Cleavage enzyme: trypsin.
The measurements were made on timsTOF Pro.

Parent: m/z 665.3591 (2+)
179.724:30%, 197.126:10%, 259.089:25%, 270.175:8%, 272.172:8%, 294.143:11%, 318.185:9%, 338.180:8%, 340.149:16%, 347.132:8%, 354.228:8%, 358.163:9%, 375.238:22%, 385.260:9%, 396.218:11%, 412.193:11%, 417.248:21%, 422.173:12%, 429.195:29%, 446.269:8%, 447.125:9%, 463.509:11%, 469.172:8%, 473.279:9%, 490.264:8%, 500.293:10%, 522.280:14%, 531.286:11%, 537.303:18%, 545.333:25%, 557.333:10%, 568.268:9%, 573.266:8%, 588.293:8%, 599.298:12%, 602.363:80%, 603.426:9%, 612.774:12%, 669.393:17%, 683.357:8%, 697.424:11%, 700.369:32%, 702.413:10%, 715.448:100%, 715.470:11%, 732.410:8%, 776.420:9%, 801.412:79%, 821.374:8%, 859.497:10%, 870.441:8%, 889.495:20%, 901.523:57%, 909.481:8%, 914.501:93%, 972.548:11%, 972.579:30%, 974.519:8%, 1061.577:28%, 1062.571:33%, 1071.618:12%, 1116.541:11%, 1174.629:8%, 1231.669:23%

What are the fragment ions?
y3 +SLR = 375.238, y5 +GL = 545.333, y6 +G = 602.363, y7 +L = 715.448, y8 +W = 901.523, y9 +A = 972.548, y10 +V = 1071.618, b2 +EE = 259.089, b3 +V = 358.163, b4 +A = 429.195, y7-H2O = 697.424, b3-H2O = 340.149

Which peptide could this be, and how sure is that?
EEVAWLGGLSLR, 0.99
Apparently also in the isolation window: VGLFLTYNYLK [z=2] - b4 = 417.248, y4 = 537.303, y5 = 700.369, y6 = 801.412, y7 = 914.501, y10 = 1231.669